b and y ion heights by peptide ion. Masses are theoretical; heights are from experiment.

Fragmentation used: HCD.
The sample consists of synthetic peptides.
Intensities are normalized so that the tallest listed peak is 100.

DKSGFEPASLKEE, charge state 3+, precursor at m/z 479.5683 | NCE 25
148.060;8 <y1>
244.129;6 <b2>
303.161;4 <y5++>
332.650;10 <b6++>
381.177;13 <b7++>
387.206;100 <y7++>
405.198;13 <y3>
416.695;2 <b8++>
460.211;2 <b9++>
535.251;21 <b5>
605.314;43 <y5>
664.294;50 <b6>
676.351;18 <y6>
773.404;28 <y7>
832.384;3 <b8>

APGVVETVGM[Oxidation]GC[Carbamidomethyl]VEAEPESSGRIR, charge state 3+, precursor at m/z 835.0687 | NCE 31
169.097;39 <b2>
175.119;36 <y1>
226.119;89 <b3>
288.203;5 <y2>
325.187;75 <b4>
338.198;9 <y6++>
424.255;21 <b5>
451.246;43 <y8++>
501.326;3 <y4>
515.767;4 <y9++>
551.286;14 <y10++>
553.298;13 <b6>
615.807;9 <y11++>
665.341;7 <y12++>
675.390;18 <y6>
745.357;9 <y13++>
753.414;5 <b8>
773.868;29 <y14++>
847.385;8 <y15++>
875.896;63 <y16++>
901.485;49 <y8>
925.430;37 <y17++>
975.954;47 <y18++>
1014.492;7 <b11>
1030.528;5 <y9>
1040.475;80 <y19++>
1090.010;100 <y20++>
1101.565;12 <y10>
1139.544;11 <y21++>
1168.054;36 <y22++>
1216.581;4 <y23++>
1230.607;4 <y11>

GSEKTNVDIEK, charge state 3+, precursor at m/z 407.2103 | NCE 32
145.061;19 <b2>
147.113;100 <y1>
276.155;57 <y2>
359.193;6 <y6++>
389.239;43 <y3>
402.198;11 <b4>
473.764;7 <y8++>
503.246;4 <b5>
504.266;77 <y4>
538.285;4 <y9++>
603.335;17 <y5>
617.289;27 <b6>
717.378;7 <y6>
818.425;26 <y7>

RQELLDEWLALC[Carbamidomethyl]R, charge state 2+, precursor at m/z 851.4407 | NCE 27
175.119;31 <y1>
414.210;16 <b3>
592.309;7 <b9++>
640.378;7 <b5>
755.405;100 <b6>
818.434;21 <y6>
884.447;22 <b7>
947.477;98 <y7>
1070.526;11 <b8>
1175.588;7 <y9>
1183.611;13 <b9>
1254.648;10 <b10>
1288.672;18 <y10>
1527.762;7 <b12>
1545.773;19 <y12>

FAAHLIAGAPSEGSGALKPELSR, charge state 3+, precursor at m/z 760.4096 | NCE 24
427.209;29 <b4>
540.293;57 <b5>
601.330;29 <y5>
653.377;43 <b6>
714.378;43 <y14++>
724.414;29 <b7>
778.407;71 <y16++>
813.926;86 <y17++>
852.473;14 <b9>
870.468;100 <y18++>
927.010;29 <y19++>

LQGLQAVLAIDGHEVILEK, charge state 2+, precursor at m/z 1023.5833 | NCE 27
147.113;10 <y1>
242.150;21 <b2>
276.155;12 <y2>
299.171;46 <b3>
389.239;12 <y3>
412.255;23 <b4>
502.324;9 <y4>
540.314;8 <b5>
611.351;11 <b6>
710.420;24 <b7>
823.504;14 <b8>
829.467;12 <b16++>
894.541;8 <b9>
903.012;40 <y17++>
924.515;37 <y8>
1039.542;51 <y9>
1152.626;52 <y10>
1223.663;96 <y11>
1336.747;100 <y12>
1435.816;43 <y13>
1506.853;43 <y14>
1634.911;22 <y15>
1657.927;8 <b16>

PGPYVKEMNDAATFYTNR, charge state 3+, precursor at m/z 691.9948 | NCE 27
155.081;18 <b2>
175.119;7 <y1>
289.162;3 <y2>
350.674;3 <y5++>
390.210;24 <y3>
401.198;9 <y6++>
415.198;21 <b4>
508.747;3 <b9++>
514.266;56 <b5>
553.273;80 <y4>
566.261;29 <b10++>
601.779;19 <b11++>
637.298;15 <b12++>
642.361;3 <b6>
687.822;11 <b13++>
700.341;80 <y5>
771.404;8 <b7>
780.859;11 <y13++>
801.389;100 <y6>
830.393;8 <y14++>
872.426;75 <y7>
902.444;3 <b8>
911.925;4 <y15++>
943.463;24 <y8>
960.451;26 <y16++>
988.962;34 <y17++>
1058.490;8 <y9>
1131.514;3 <b10>
1172.533;3 <y10>
1202.551;7 <b11>
1273.588;8 <b12>
1303.574;3 <y11>

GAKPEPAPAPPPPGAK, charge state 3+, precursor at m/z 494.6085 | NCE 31
129.066;1 <b2>
147.113;3 <y1>
235.142;2 <y5++>
257.161;2 <b3>
275.171;1 <y3>
283.668;12 <y6++>
290.658;11 <b6++>
326.177;6 <b7++>
332.195;100 <y7++>
354.214;2 <b4>
372.224;8 <y4>
374.703;9 <b8++>
410.222;2 <b9++>
416.240;6 <y9++>
469.277;41 <y5>
483.256;32 <b5>
566.330;55 <y6>
580.309;3 <b6>
651.346;79 <b7>
663.382;91 <y7>
734.420;8 <y8>
819.436;18 <b9>
831.472;11 <y9>

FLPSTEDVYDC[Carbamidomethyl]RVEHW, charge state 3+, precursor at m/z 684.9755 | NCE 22
205.097;4 <y1>
261.160;23 <b2>
443.703;6 <y6++>
632.282;2 <y9++>
804.841;6 <y12++>
848.357;6 <y13++>
896.883;100 <y14++>

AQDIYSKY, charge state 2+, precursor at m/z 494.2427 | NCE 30
182.081;16 <y1>
200.103;83 <b2>
310.176;41 <y2>
315.130;58 <b3>
397.208;49 <y3>
428.214;5 <b4>
458.724;7 <y7++>
560.271;58 <y4>
591.277;2 <b5>
673.356;26 <y5>
788.383;100 <y6>
916.441;3 <y7>

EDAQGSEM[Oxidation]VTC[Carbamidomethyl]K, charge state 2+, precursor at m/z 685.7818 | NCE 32
147.113;12 <y1>
245.077;31 <b2>
307.143;34 <y2>
316.114;9 <b3>
408.191;50 <y3>
444.173;3 <b4>
507.260;15 <y4>
528.228;5 <y9++>
563.747;3 <y10++>
621.260;2 <y11++>
654.295;15 <y5>
717.269;1 <b7>
783.338;17 <y6>
870.370;22 <y7>
927.391;100 <y8>
1055.450;8 <y9>
1126.487;5 <y10>